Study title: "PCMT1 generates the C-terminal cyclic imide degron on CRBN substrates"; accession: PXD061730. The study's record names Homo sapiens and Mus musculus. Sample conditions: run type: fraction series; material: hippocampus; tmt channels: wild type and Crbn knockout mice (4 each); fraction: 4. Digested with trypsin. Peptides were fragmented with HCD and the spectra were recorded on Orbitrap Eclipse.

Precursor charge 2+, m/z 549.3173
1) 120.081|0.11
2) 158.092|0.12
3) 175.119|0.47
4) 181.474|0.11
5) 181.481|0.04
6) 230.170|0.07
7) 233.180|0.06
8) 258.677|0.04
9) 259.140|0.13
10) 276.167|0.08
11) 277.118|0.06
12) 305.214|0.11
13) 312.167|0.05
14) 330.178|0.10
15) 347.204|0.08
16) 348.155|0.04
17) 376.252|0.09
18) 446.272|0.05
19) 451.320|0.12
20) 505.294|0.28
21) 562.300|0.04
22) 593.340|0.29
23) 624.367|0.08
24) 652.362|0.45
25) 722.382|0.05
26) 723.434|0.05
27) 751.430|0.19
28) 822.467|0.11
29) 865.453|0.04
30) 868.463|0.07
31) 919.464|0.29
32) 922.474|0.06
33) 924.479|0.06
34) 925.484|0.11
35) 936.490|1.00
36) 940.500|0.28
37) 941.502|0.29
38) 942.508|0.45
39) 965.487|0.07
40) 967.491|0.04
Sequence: [+304.2071]-AEFVATR (almost certain, 99%)
Mods: a TMTpro tag on the N-terminus
Theoretical neutral mass: 1096.6201 Da
Protein match: VPS35 endosomal protein-sorting factor-like (Vps35l, Q8BWQ6)
Protein's organism: Mus musculus
Order not shown by the fragments: none
Fragment assignments: imm(F) (120.08), y1-NH3 (158.09), y1 (175.12), y2-NH3 (259.14), y2 (276.17), internal EF (277.12), intact tag (305.21), y3-NH3 (330.18), y3 (347.20), b1 (376.25), y4 (446.27), b2 (505.29), y5 (593.34), a3 (624.37), b3 (652.36), y6 (722.38), a4 (723.43), b4 (751.43), b5 (822.47)